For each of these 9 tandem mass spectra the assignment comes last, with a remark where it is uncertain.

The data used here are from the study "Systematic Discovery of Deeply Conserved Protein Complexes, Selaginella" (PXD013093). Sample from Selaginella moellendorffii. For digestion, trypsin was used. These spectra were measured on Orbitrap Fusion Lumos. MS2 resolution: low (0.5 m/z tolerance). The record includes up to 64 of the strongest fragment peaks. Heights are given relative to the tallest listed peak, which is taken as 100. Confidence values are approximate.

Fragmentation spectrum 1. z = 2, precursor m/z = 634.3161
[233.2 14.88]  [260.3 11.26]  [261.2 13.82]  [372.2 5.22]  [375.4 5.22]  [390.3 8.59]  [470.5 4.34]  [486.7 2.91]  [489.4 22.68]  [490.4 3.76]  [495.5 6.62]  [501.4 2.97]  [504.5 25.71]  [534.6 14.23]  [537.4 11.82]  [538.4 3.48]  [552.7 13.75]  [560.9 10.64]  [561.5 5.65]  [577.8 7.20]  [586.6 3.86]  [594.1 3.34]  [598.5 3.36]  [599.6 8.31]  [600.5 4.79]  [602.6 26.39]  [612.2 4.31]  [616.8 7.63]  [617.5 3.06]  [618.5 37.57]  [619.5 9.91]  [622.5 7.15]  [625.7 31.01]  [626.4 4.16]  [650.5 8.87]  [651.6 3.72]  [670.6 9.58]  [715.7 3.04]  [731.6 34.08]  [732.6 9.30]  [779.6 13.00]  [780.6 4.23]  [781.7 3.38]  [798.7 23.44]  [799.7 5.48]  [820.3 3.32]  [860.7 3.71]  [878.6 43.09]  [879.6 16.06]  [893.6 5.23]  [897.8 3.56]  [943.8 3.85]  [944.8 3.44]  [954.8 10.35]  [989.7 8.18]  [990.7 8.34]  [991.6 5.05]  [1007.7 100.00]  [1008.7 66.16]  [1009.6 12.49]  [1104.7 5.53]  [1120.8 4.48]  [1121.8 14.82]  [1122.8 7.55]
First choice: FLEM[Oxidation]LENDLK - secure
Interpreted peaks: 1007.7 -> y8; 878.6 -> y7; 618.5 -> y5; 731.6 -> y6; 625.7 -> p-H2O++; 504.5 -> y8++; 489.4 -> y4; 879.6 -> y7 iso1; 233.2 -> a2; 1121.8 -> b9; 261.2 -> b2; 779.6 -> b6; 537.4 -> b4; 260.3 -> y2; 560.9 -> y9++; 619.5 -> y5 iso1; 732.6 -> y6 iso1; 650.5 -> b5; 390.3 -> b3; 990.7 -> b8-H2O or y8-NH3; 989.7 -> y8-H2O; 1122.8 -> b9 iso1; 1104.7 -> b9-NH3; 893.6 -> b7; 375.4 -> y3; 372.2 -> b3-H2O; 1120.8 -> y9; 780.6 -> b6 iso1; 490.4 -> y4 iso1; 651.6 -> b5 iso1; 860.7 -> y7-H2O; 538.4 -> b4 iso1

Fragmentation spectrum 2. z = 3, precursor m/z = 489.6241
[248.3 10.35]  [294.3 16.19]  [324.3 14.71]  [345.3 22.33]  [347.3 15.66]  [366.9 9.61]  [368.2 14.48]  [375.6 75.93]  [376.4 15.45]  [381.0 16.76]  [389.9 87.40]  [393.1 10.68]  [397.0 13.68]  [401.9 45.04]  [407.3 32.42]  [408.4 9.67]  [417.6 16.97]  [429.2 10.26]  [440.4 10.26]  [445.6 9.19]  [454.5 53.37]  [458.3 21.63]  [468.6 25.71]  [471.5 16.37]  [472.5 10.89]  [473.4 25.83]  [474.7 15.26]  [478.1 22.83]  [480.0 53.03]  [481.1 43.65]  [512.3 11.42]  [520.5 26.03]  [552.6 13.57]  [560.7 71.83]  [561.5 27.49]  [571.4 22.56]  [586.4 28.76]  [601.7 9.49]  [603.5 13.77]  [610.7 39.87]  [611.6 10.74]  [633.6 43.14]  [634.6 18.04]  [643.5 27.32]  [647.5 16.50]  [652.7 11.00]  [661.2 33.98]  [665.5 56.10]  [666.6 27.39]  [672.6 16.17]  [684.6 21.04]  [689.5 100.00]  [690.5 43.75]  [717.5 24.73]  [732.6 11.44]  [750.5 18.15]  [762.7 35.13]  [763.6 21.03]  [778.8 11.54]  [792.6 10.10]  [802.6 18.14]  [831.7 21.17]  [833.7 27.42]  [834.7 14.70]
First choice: LHTLSLLENVVTK - secure
Interpreted peaks: 689.5 -> y6; 389.9 -> b7++; 560.7 -> y5 or b10++; 665.5 -> b6; 454.5 -> b8++; 401.9 -> y7++; 690.5 -> y6 iso1; 610.7 -> b11++; 661.2 -> b12++; 666.6 -> b6 iso1; 345.3 -> y6++; 458.3 -> y8++; 802.6 -> y7; 347.3 -> y3; 324.3 -> a3 or b6-H2O++; 248.3 -> y2

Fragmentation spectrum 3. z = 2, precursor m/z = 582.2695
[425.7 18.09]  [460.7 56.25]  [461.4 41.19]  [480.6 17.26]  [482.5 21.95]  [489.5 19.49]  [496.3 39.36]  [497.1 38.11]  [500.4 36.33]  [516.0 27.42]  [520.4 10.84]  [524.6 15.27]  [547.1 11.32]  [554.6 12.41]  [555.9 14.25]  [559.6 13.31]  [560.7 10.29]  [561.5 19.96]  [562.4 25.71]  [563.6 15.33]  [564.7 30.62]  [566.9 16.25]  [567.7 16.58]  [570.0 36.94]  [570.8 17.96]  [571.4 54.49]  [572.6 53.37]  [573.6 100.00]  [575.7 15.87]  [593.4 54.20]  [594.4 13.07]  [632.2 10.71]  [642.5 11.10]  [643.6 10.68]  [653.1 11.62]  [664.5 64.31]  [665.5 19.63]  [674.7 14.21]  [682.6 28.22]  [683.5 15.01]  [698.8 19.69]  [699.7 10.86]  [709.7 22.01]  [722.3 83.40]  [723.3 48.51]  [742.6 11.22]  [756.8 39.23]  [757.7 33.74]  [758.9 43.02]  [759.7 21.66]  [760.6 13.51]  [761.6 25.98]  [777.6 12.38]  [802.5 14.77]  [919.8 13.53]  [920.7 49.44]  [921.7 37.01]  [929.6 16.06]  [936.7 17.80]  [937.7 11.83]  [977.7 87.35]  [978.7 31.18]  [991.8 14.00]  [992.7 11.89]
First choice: QGQSVAPNFTD - probable
Interpreted peaks: 573.6 -> p-H2O++; 664.5 -> y6; 571.4 -> b6; 593.4 -> y5; 496.3 -> y4; 500.4 -> b5; 665.5 -> y6 iso1; 929.6 -> b9; 594.4 -> y5 iso1

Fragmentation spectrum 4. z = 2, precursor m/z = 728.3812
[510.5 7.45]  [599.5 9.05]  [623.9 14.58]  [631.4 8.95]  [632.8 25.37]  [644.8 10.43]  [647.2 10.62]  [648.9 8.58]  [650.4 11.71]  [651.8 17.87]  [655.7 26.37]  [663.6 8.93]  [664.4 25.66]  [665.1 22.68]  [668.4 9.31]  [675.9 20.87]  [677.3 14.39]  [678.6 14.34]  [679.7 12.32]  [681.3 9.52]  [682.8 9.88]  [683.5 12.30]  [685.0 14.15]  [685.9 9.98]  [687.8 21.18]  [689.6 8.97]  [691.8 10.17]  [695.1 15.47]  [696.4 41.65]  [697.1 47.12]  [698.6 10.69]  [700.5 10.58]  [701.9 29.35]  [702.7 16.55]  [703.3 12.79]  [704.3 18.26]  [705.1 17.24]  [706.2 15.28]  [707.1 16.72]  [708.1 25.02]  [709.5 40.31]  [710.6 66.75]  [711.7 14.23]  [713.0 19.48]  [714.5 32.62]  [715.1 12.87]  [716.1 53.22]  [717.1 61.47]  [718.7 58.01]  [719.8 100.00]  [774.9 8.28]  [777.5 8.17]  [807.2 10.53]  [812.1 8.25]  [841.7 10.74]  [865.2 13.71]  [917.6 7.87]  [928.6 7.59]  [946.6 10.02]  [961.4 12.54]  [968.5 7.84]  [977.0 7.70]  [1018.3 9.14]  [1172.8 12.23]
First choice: KPESEM[Oxidation]IDLIHK - favoured
Interpreted peaks: 719.8 -> p-H2O++; 664.4 -> y11++; 1172.8 -> b10; 946.6 -> b8; 928.6 -> b8-H2O; 510.5 -> y4

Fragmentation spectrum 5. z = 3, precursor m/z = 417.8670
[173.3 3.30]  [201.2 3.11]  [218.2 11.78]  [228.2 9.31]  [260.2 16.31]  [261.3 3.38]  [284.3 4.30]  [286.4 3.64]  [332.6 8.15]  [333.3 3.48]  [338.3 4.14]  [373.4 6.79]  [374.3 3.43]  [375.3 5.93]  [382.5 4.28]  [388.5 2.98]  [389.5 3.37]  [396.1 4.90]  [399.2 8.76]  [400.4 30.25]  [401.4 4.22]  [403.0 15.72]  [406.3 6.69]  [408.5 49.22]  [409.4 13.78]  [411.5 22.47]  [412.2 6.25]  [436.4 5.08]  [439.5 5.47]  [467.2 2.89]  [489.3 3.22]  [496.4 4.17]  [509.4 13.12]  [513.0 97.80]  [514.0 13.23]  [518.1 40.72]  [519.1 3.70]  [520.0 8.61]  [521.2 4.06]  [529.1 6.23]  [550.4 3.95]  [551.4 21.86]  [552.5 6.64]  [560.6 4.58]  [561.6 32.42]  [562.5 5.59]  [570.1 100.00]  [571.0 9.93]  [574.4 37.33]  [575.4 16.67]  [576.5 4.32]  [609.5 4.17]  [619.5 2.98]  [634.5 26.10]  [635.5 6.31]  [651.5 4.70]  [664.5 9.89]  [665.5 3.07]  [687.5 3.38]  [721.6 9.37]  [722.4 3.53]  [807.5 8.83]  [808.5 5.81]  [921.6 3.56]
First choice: INFMFHEDAK - probable
Interpreted peaks: 570.1 -> y9++; 513.0 -> y8++; 518.1 -> b8++; 218.2 -> y2; 228.2 -> b2; 375.3 -> b3; 333.3 -> y3

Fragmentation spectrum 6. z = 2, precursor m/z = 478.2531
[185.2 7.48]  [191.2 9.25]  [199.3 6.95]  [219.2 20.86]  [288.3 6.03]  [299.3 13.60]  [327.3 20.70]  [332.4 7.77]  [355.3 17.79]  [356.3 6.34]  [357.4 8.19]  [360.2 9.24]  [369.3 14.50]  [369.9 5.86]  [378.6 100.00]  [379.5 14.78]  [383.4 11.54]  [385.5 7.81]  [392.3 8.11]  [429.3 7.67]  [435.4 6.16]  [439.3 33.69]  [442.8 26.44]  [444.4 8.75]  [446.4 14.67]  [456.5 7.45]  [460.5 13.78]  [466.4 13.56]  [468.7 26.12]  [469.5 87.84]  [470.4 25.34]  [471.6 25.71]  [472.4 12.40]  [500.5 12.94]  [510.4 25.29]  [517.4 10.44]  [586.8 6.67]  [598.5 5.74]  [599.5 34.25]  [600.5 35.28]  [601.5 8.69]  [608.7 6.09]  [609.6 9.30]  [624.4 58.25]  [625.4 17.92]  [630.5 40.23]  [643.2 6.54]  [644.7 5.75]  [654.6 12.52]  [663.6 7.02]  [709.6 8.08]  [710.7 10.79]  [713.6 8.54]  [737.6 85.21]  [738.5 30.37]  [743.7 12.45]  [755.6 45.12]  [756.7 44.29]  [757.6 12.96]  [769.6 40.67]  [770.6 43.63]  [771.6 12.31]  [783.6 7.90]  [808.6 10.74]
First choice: FALNAYTR - secure
Interpreted peaks: 469.5 -> p-H2O++; 737.6 -> y6; 624.4 -> y5; 439.3 -> y3; 738.5 -> y6 iso1; 510.4 -> y4; 219.2 -> b2; 625.4 -> y5 iso1; 446.4 -> b4; 369.3 -> y6++; 500.5 -> b5-NH3; 808.6 -> y7; 517.4 -> b5; 191.2 -> a2; 332.4 -> b3; 429.3 -> b4-NH3

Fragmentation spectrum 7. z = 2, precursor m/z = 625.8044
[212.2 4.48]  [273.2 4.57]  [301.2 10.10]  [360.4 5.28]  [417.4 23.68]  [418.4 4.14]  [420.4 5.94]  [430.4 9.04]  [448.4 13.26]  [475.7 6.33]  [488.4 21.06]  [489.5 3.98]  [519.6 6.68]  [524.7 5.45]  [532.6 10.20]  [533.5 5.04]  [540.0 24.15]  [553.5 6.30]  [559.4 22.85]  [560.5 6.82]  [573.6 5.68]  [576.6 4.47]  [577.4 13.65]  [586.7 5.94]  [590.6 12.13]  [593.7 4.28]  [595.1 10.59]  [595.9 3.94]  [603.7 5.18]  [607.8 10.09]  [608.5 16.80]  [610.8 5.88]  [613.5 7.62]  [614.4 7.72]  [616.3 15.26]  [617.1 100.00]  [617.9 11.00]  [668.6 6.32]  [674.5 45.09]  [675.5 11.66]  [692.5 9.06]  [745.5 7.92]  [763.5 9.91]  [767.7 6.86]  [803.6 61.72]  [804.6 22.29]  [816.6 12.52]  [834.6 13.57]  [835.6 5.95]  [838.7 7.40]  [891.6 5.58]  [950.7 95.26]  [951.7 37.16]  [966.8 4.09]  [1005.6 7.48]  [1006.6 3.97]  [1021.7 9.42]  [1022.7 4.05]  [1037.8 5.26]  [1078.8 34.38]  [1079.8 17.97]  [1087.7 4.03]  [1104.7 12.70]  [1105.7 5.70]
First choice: ATGAFEDAAGNVK - secure
Interpreted peaks: 617.1 -> p-H2O++; 950.7 -> y9; 803.6 -> y8; 674.5 -> y7; 951.7 -> y9 iso1; 1078.8 -> y11; 540.0 -> y11++; 417.4 -> y4; 559.4 -> y6; 804.6 -> y8 iso1; 488.4 -> y5; 1079.8 -> y11 iso1; 577.4 -> b6; 834.6 -> b9; 448.4 -> b5; 1104.7 -> b12; 816.6 -> b9-H2O; 590.6 -> y12++; 675.5 -> y7 iso1; 301.2 -> b4; 763.5 -> b8; 1021.7 -> y10; 692.5 -> b7; 430.4 -> b5-H2O; 745.5 -> b8-H2O; 1005.6 -> b11; 560.5 -> y6 iso1; 835.6 -> b9 iso1; 420.4 -> a5; 1105.7 -> b12 iso1; 891.6 -> b10; 360.4 -> y3; 273.2 -> a4; 212.2 -> b3-H2O; 418.4 -> y4 iso1; 1022.7 -> y10 iso1; 1087.7 -> b12-NH3; 489.5 -> y5 iso1; 1006.6 -> b11 iso1

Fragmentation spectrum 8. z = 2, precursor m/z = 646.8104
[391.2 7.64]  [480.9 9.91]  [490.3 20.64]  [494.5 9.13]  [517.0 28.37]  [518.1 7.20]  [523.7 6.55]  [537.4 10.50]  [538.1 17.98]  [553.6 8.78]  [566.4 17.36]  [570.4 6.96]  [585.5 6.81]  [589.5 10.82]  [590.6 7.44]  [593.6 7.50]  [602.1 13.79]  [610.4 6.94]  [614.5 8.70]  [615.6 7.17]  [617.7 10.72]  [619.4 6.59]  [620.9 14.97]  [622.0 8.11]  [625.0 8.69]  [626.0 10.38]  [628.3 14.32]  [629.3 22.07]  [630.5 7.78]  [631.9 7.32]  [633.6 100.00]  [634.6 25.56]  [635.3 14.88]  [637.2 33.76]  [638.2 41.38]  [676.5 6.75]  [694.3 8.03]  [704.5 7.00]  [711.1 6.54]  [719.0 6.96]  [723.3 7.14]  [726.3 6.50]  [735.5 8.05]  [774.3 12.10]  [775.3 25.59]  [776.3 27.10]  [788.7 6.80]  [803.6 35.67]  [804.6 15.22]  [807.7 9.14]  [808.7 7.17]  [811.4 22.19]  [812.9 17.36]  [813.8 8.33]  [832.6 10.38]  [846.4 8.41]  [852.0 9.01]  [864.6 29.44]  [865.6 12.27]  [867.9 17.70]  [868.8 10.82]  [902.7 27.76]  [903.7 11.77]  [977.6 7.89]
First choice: DAGFVDVVAEDR - probable
Interpreted peaks: 638.2 -> p-H2O++; 803.6 -> y7; 902.7 -> y8; 490.3 -> y4 or b5; 804.6 -> y7 iso1; 903.7 -> y8 iso1; 589.5 -> y5; 391.2 -> b4; 704.5 -> b7; 676.5 -> a7

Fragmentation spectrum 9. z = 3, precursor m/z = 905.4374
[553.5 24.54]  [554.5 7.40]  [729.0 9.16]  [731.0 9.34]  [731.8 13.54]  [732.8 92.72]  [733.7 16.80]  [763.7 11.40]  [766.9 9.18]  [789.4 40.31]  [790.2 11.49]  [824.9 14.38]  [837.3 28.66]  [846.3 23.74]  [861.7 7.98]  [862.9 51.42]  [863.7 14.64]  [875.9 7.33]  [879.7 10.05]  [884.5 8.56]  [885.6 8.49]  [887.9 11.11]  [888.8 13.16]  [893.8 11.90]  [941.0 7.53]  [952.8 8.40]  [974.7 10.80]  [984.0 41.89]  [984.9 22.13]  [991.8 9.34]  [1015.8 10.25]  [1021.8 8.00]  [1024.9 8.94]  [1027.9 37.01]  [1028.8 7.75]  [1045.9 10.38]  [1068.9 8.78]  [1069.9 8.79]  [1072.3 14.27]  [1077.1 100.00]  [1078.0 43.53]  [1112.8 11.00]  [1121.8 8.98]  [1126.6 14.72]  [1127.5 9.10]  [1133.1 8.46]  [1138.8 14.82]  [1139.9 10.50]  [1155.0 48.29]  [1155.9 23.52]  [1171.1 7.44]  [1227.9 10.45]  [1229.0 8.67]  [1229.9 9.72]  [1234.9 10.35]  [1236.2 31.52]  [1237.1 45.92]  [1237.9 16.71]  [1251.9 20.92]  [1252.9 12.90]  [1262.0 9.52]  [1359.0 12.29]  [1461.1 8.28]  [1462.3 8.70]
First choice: NEYGVWELFLPNNADGSAAIPHGSR - probable
Interpreted peaks: 732.8 -> y15++; 862.9 -> y17++; 1155.0 -> y22++; 789.4 -> y16++ or b13++; 1236.2 -> y23++; 553.5 -> y5; 1251.9 -> b10; 1138.8 -> y12 or b9; 824.9 -> b14++ or y23+++; 1262.0 -> b24-H2O++; 991.8 -> b8; 952.8 -> y10; 554.5 -> y5 iso1